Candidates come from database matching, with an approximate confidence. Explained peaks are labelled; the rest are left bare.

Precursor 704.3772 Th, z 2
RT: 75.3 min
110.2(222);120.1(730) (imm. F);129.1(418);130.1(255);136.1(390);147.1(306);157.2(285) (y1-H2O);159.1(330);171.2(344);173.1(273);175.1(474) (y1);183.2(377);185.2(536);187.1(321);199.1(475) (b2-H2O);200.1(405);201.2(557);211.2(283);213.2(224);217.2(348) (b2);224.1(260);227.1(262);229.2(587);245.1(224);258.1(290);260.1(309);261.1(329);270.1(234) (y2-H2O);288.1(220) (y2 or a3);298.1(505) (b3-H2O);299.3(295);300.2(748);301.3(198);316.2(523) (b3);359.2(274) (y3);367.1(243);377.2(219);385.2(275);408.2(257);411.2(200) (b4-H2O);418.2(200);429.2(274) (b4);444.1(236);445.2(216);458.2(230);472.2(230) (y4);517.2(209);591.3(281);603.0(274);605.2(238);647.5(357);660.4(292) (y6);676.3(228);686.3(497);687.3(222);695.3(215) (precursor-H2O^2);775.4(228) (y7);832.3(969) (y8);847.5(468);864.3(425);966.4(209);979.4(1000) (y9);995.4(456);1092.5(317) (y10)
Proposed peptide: ESVLFGDSTLALR - high
Modifications: none | Theoretical neutral mass: 1406.7405 Da | Bonds covered: 9 of 12 | Neutral mass: 1406.740 Da

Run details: Source species: Salmonella phage SPN3US. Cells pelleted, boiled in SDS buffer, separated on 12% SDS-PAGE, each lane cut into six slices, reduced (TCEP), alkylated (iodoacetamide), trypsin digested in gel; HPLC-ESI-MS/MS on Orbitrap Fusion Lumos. The digestion used trypsin. Instrument used: Orbitrap Fusion Lumos. The fragment scans are low resolution (about ±0.5 m/z).